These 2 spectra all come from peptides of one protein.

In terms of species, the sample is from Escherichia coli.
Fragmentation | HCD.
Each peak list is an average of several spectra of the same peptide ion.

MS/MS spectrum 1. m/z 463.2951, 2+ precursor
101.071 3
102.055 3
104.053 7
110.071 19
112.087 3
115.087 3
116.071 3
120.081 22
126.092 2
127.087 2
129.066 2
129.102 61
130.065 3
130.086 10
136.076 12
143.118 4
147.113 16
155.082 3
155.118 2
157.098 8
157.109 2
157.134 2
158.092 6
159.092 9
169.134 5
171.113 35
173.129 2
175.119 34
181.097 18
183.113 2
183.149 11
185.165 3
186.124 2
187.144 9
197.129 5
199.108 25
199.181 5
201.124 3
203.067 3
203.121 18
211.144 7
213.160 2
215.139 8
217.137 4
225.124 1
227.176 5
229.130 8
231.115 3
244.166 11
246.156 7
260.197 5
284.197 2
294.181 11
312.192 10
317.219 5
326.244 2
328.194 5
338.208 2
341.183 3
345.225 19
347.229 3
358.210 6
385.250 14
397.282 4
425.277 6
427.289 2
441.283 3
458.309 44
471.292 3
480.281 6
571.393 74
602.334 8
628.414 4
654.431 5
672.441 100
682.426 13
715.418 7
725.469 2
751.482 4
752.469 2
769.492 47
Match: GVPTLLVAR (99%)
Labelled peaks: immonium R-NH3 at 112.09; a2 at 129.10; internal-VA-CO at 143.12; b2 at 157.10; y1-H2O at 157.11; y1-NH3 at 158.09; internal-VP-CO at 169.13; internal-VA at 171.11; y1 at 175.12; internal-PT-H2O at 181.10; internal-LV-CO at 185.17; internal-TL-CO at 187.14; internal-VP at 197.13; internal-PT at 199.11; internal-LL-CO at 199.18; internal-LV at 213.16; internal-TL at 215.14; internal-LL at 227.18; y2-NH3 at 229.13; y2 at 246.16; internal-LVA at 284.20; internal-PTL-H2O at 294.18; internal-PTL at 312.19; internal-LLV at 326.24; y3-NH3 at 328.19; y3 at 345.23; y7++ at 385.25; internal-LLVA at 397.28; internal-PTLL at 425.28; internal-TLLV at 427.29; y4-NH3 at 441.28; y4 at 458.31; y5 at 571.39; y6-H2O at 654.43; y6 at 672.44; y7-NH3 at 752.47; y7 at 769.49

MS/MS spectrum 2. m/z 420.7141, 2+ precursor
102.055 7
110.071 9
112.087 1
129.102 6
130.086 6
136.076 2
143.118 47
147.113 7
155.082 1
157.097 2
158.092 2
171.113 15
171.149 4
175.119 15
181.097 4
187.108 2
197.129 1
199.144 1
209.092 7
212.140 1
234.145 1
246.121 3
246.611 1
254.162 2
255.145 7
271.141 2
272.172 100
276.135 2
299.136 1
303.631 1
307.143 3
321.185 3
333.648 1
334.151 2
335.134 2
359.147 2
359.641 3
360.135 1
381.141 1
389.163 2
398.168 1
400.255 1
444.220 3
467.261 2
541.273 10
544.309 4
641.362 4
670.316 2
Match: GIEPGDPR (99%)
Labelled peaks: immonium E at 102.06; immonium R-NH3 at 112.09; a2 at 143.12; internal-PG at 155.08; y1-NH3 at 158.09; b2 at 171.11; y1 at 175.12; y2-H2O at 254.16; y2-NH3 at 255.15; y5++ at 271.14; y2 at 272.17; y4 at 444.22; y5 at 541.27; y6 at 670.32

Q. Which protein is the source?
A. Isocitrate lyase (aceA, P0A9G6).

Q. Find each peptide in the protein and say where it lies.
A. GIEPGDPR (139-146), GVPTLLVAR (224-232).

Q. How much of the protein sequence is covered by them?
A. 17 of 434 residues, which is 4%.